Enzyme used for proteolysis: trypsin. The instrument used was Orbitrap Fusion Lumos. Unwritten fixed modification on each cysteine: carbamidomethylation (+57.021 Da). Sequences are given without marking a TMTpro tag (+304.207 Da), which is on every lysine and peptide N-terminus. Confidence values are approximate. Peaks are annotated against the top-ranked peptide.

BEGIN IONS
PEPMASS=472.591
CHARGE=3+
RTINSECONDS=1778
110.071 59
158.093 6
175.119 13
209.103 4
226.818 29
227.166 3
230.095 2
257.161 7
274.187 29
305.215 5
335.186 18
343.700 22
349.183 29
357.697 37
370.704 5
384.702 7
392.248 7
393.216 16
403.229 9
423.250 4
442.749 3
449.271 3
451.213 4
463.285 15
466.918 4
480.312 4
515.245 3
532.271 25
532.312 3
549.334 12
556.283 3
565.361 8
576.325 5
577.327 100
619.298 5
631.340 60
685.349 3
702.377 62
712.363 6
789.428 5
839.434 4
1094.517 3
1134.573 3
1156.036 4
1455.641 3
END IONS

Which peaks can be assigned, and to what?
y1 at 175.119 | y2 at 274.187 | y3 at 403.229 | y4 at 532.271 | y5 at 631.340 | y6 at 702.377 | y7 at 839.434 | b1 at 392.248 | b2 at 463.285 | b3 at 577.327 | b4 2+ at 357.697 | b5 2+ at 393.216 | b6 2+ at 442.749 | y1-NH3 at 158.093 | y2-NH3 at 257.161 | y4-NH3 at 515.245 | y6-NH3 at 685.349 | b4-NH3 2+ at 349.183 | b5-NH3 2+ at 384.702 | a3 at 549.334 | precursor-NH3 3+ at 466.918 | HA internal at 209.103 | imm H at 110.071 | cleaved tag at 305.215

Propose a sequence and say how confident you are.
SANHAVEEVR (0.99)